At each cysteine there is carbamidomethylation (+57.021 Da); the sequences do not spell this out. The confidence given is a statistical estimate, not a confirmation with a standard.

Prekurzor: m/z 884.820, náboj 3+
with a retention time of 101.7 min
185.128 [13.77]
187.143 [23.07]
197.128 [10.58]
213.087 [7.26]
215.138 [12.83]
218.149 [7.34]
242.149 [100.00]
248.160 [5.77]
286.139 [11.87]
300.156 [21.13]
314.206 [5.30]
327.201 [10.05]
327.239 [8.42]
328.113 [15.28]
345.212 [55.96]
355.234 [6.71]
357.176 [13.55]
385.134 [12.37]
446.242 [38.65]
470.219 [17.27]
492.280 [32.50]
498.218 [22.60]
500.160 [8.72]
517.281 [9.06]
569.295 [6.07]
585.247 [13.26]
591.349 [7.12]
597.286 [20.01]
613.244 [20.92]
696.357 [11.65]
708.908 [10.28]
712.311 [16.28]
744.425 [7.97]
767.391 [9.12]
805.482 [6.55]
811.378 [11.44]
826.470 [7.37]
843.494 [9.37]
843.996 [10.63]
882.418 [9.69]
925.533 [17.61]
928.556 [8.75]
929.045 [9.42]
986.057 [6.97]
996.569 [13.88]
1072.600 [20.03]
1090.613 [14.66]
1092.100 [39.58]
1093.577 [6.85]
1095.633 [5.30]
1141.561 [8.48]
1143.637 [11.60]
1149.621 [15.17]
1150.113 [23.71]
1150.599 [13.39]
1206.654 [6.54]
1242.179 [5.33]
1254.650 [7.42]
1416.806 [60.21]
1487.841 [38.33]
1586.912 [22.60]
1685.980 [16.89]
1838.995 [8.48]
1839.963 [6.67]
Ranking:
- GIAIDPDDGIVVAPTKGEVTLVFPTK, near certain
Mods: none
Bonds covered: 14 of 25
Neutral mass: 2651.438 Da
Order not shown by the fragments: G1-A3, P6-D7, D8-I10, P14-K16, G17-V19, T20-L21, T25-K26
Fragment annotation:
185.128 [13.77] [int IA]
187.143 [23.07] [int TL-CO]
197.128 [10.58] [int TL-H2O]
213.087 [7.26] [int DP]
215.138 [12.83] [int TL]
218.149 [7.34] [unassigned]
242.149 [100.00] [b3]
248.160 [5.77] [y2]
286.139 [11.87] [int DGI]
300.156 [21.13] [int AID]
314.206 [5.30] [int VTL]
327.201 [10.05] [y3-H2O]
327.239 [8.42] [a4]
328.113 [15.28] [int DPD]
345.212 [55.96] [y3]
355.234 [6.71] [b4]
357.176 [13.55] [unassigned]
385.134 [12.37] [int PDDG]
446.242 [38.65] [unassigned]
470.219 [17.27] [unassigned]
492.280 [32.50] [y4]
498.218 [22.60] [int PDDGI]
500.160 [8.72] [unassigned]
517.281 [9.06] [unassigned]
569.295 [6.07] [unassigned]
585.247 [13.26] [unassigned]
591.349 [7.12] [y5]
597.286 [20.01] [int PDDGIV]
613.244 [20.92] [unassigned]
696.357 [11.65] [unassigned]
708.908 [10.28] [y13^2]
712.311 [16.28] [unassigned]
744.425 [7.97] [y14^2]
767.391 [9.12] [unassigned]
805.482 [6.55] [y7]
811.378 [11.44] [unassigned]
826.470 [7.37] [unassigned]
843.494 [9.37] [y16^2]
843.996 [10.63] [y16^2+i]
882.418 [9.69] [unassigned]
925.533 [17.61] [unassigned]
928.556 [8.75] [unassigned]
929.045 [9.42] [unassigned]
986.057 [6.97] [y19^2]
996.569 [13.88] [unassigned]
1072.600 [20.03] [y10-H2O]
1090.613 [14.66] [y10]
1092.100 [39.58] [y21^2]
1093.577 [6.85] [unassigned]
1095.633 [5.30] [unassigned]
1141.561 [8.48] [unassigned]
1143.637 [11.60] [unassigned]
1149.621 [15.17] [y22^2]
1150.113 [23.71] [y22^2+i]
1150.599 [13.39] [unassigned]
1206.654 [6.54] [unassigned]
1242.179 [5.33] [unassigned]
1254.650 [7.42] [unassigned]
1416.806 [60.21] [y13]
1487.841 [38.33] [y14]
1586.912 [22.60] [y15]
1685.980 [16.89] [y16]
1838.995 [8.48] [unassigned]
1839.963 [6.67] [unassigned]

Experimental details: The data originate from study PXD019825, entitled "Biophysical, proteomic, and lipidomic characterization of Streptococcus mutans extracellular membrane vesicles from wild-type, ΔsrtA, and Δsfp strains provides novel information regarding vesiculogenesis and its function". organism=Streptococcus mutans serotype C. Sample details: material: cytoplasmic membrane; medium: Terleckyj defined medium; genotype: srtA deletion. The digesting enzyme was trypsin. The peptides were measured on Q Exactive HF.